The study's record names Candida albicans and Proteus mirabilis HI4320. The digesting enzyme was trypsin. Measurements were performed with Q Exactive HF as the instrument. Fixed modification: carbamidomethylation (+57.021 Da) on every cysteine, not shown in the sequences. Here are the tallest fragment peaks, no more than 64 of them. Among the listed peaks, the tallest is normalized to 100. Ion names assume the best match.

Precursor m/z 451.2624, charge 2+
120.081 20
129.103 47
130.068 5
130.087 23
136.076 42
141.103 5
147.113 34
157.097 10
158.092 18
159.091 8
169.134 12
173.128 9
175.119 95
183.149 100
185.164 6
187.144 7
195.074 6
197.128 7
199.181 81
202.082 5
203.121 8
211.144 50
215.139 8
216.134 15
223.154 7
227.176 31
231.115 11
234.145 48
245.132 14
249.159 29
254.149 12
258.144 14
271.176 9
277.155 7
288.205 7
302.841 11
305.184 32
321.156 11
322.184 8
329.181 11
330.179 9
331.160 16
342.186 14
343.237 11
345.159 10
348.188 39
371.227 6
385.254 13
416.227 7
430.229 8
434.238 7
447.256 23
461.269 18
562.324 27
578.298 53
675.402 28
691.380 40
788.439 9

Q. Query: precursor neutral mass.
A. The neutral mass is 900.510 Da, from (m/z − 1.00728) × 2.

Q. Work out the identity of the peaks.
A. 129.103 = y1-H2O | 130.087 = y1-NH3 | 147.113 = y1 | 183.149 = a2 | 211.144 = b2 | 216.134 = y2-H2O | 234.145 = y2 | 330.179 = y3-H2O | 331.160 = y3-NH3 | 342.186 = internal PLM | 345.159 = internal MVN | 348.188 = y3 | 430.229 = y4-NH3 | 447.256 = y4 | 578.298 = y5 | 691.380 = y6 | 788.439 = y7

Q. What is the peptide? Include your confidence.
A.
- LPLMVNSK [99%]
Probable second peptide in the scan: ILITGVASK, charge 2, m/z 451.29; its peaks: 227.176 = b2 | 305.184 = y3 | 461.269 = y5 | 562.324 = y6 | 675.402 = y7